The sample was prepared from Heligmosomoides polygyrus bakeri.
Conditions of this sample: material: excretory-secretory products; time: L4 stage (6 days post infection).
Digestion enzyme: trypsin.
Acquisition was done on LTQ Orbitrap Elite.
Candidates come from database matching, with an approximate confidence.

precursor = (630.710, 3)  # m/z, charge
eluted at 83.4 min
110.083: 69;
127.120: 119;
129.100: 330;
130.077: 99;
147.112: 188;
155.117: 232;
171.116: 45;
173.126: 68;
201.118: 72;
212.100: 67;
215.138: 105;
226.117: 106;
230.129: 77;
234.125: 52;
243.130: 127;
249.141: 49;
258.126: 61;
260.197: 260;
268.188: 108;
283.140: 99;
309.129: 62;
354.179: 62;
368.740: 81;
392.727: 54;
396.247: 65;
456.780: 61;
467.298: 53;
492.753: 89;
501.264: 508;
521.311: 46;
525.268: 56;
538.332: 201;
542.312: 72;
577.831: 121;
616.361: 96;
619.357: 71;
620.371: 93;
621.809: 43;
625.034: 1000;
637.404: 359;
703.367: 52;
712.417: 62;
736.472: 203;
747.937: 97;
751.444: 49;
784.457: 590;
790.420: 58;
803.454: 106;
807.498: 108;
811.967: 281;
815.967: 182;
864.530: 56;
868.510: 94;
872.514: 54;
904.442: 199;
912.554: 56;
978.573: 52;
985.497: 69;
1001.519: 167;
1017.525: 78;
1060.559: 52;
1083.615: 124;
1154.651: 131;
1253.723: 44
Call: [+26.0157]-KIQAAVVAGNKPNLAELK
ID confidence: 90%
Mods: an acetaldehyde adduct on the N-terminus; Calculated mass: 1889.1098 Da; Intensity explained: 59%; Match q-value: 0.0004; Protein: Fatty-acid and retinol-binding protein 1 (HPBE_LOCUS23575, A0A183GLK6); Position in protein: 115-132
Assignments: 147.11 -> y1 | 155.12 -> b1 | 260.20 -> y2 | 368.74 -> b7^2+ | 456.78 -> y8^2+ | 467.30 -> b4 | 521.31 -> b5-17 | 525.27 -> internal-PNLAE | 538.33 -> b5 | 542.31 -> y10^2+ | 577.83 -> y11^2+ | 620.37 -> b6-17 | 625.03 -> p-17^3+ | 637.40 -> b6 | 712.42 -> y14^2+ | 736.47 -> b7 | 747.94 -> y15^2+ | 751.44 -> b15^2+ | 784.46 -> y7 | 803.45 -> y16-17^2+ | 811.97 -> y16^2+ | 815.97 -> b16^2+ | 864.53 -> b9 | 868.51 -> y17^2+ | 872.51 -> b17^2+ | 912.55 -> y8 | 978.57 -> b10 | 1083.62 -> y10 | 1154.65 -> y11 | 1253.72 -> y12